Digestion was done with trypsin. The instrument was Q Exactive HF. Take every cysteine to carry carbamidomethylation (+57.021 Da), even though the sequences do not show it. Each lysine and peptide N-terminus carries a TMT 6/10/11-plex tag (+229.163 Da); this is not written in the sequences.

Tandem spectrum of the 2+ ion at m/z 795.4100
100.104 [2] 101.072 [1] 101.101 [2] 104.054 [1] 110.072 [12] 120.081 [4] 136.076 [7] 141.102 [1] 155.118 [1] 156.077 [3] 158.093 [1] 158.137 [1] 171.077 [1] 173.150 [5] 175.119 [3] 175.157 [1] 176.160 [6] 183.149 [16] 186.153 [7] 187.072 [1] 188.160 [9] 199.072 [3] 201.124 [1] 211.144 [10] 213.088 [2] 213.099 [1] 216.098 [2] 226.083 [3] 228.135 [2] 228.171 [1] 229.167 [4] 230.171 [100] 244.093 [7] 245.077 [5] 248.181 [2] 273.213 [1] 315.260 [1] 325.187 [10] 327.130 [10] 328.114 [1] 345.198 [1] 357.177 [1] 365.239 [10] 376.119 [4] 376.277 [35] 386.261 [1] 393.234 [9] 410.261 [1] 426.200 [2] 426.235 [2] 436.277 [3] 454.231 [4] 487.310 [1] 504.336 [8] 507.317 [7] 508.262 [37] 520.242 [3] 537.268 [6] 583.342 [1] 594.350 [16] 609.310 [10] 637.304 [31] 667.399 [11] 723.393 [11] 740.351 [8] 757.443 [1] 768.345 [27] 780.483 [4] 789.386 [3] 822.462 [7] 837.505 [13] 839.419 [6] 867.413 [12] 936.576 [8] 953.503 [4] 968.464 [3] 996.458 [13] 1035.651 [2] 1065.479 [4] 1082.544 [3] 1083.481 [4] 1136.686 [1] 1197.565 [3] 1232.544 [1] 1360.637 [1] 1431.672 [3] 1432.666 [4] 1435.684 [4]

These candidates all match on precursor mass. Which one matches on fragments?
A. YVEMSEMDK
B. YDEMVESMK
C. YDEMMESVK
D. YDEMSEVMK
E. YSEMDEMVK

Candidate B, YDEMVESMK. Matched ions (b and y): 5 for A, 15 for B, 9 for C, 11 for D and 5 for E.

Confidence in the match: 0.90
Marked peaks: cleaved tag at 230.171 | b2 at 508.262 | y1 at 376.277 | b3 at 637.304 | b4 at 768.345 | y3 at 594.350 | b6 at 996.458 | b5 at 867.413 | y4 at 723.393 | a3 at 609.310 | a1 at 365.239 | b1 at 393.234 | a4 at 740.351 | imm Y at 136.076 | y2 at 507.317 | y5 at 822.462 | a5 at 839.419 | int(DE) at 245.077 | b7 at 1083.481 | y6 at 953.503 | int(DEM) at 376.119 | b7-H2O at 1065.479 | y8 at 1197.565 | a6 at 968.464 | y7 at 1082.544 | imm M at 104.054